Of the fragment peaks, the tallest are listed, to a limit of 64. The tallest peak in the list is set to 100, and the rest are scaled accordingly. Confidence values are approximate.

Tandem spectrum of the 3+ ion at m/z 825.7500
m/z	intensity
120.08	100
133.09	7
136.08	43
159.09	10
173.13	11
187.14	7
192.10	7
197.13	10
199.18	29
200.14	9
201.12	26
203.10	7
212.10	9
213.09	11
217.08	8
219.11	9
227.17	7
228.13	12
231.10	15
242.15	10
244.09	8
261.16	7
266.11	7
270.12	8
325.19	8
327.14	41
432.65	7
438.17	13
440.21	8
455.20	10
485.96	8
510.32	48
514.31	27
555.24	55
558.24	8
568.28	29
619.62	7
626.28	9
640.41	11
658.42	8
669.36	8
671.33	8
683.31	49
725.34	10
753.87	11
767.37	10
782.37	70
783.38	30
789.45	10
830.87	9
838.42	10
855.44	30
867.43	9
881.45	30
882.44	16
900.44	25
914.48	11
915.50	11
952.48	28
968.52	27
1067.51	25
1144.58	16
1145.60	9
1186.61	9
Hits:
1) LIADAWNAIPDNLDAVVDLQGGGH via the M+1 peak	good, 90%
Mods: none
Formula: C109H168N30O36
Bonds covered: 12 of 23
From protein: 72 kDa type IV collagenase (MMP2, P08253)
Location: 605-628
Precursor neutral mass: 2474.228 Da (M+1 peak)
Peak identities:
- y8, 782.37
- y7, 683.31
- y4, 327.14
- b8, 855.44
- y9, 881.45
- a2, 199.18
- y6, 568.28
- y10, 952.48
- b9, 968.52
- y11, 1067.51
- y5-NH3, 438.17
- y15 2+, 753.87
- b7-NH3, 767.37
- immonium W, 159.09
- y5, 455.20
- b8-NH3, 838.42
- int PDNLDA, 626.28
- int IPDN, 440.21
- y3, 270.12
- b2, 227.17

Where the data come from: Sampled organism(s): Homo sapiens. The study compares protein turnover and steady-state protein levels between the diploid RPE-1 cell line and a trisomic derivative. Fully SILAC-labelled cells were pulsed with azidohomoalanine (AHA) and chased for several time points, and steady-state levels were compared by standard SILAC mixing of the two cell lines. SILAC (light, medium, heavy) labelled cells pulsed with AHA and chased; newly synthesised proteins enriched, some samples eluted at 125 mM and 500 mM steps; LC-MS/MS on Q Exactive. Sample details: strain: RPE-1; material: cells. Peptide fragmentation: HCD.